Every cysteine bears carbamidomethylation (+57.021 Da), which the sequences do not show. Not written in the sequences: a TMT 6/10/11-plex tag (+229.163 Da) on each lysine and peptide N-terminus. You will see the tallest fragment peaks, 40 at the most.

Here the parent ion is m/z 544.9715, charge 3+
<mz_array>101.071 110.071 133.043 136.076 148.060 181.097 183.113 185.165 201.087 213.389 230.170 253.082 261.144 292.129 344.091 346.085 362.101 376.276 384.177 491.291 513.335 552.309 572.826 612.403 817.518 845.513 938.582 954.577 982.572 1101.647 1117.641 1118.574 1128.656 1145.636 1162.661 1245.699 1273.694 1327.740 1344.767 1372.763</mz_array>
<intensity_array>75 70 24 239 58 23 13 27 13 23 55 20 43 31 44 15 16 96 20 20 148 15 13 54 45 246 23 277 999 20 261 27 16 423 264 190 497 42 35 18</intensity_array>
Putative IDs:
1. EKEHYQVLE - secure
Elemental formula: C68[13C]8H119N15[15N]2O22; Calculated monoisotopic mass: 1631.8925 Da; Intensity explained: 79%; Taxon: Homo sapiens; Observed mass: 1631.893 Da
Marked peaks:
148.060,y1
261.144,y2
845.513,b3
982.572,b4
1145.636,b5
1273.694,b6
1372.763,b7
817.518,a3
954.577,a4
1117.641,a5
1245.699,a6
1344.767,a7
292.129,int YQ
101.071,Imm-Q
110.071,Imm-H
136.076,Imm-Y
230.170,whole tag

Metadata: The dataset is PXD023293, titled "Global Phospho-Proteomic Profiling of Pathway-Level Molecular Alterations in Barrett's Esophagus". The biological material was derived from Homo sapiens. Recorded for this sample: material: esophageal biopsy; multiplexed: Barrett's esophagus, paired adjacent normal and non-Barrett's control biopsies. The enzyme used for digestion was trypsin. Acquisition was done on Q Exactive HF-X. Peaks come from MaxQuant's processed lists, in which most multiply charged fragments are given as 1+.